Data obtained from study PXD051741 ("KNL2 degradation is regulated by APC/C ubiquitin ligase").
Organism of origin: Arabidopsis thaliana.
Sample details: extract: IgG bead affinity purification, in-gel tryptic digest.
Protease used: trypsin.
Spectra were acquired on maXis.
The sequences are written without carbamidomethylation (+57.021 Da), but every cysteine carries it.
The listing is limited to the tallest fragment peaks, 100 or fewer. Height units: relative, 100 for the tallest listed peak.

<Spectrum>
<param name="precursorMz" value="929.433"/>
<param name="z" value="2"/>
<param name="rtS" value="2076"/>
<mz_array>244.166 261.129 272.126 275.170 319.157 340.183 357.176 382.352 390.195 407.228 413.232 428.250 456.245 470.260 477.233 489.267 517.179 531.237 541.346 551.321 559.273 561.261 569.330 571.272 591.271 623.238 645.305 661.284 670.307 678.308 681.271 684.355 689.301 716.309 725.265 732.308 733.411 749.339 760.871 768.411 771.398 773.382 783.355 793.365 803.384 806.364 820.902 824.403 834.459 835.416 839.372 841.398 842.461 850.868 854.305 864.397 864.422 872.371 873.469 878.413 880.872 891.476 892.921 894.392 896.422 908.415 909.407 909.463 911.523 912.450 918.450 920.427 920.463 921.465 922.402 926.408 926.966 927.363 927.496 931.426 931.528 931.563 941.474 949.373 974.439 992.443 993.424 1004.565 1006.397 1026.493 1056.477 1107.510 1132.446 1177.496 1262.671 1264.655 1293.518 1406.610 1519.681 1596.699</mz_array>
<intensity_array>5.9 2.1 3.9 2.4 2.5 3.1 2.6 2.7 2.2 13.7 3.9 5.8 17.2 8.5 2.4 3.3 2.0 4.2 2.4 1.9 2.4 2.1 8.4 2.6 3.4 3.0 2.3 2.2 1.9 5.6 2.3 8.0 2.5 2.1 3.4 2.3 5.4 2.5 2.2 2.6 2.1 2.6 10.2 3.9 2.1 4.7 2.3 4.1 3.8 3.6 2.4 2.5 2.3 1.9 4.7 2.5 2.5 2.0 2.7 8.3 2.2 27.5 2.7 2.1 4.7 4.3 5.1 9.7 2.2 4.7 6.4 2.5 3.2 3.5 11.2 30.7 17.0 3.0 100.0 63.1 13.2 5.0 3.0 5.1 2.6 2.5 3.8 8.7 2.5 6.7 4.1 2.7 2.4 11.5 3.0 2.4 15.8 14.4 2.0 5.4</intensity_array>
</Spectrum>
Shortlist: {"SYSEEEELGTTTTSVPK": "90%"}
Monoisotopic mass: 1856.8527 Da; Intensity explained: 12%; Bonds covered: 7 of 16; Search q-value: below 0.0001; Residues the ladder does not order: S1-S3, T11-V15, P16-K17
Explained peaks: 244.166 -> y2, 725.265 -> b6, 733.411 -> y7, 760.871 -> y14 2+, 834.459 -> y8, 854.305 -> b7, 873.469 -> y9-H2O, 891.476 -> y9, 920.427 -> prec-H2O 2+, 949.373 -> b8-H2O, 1004.565 -> y10, 1006.397 -> b9-H2O, 1596.699 -> b15-H2O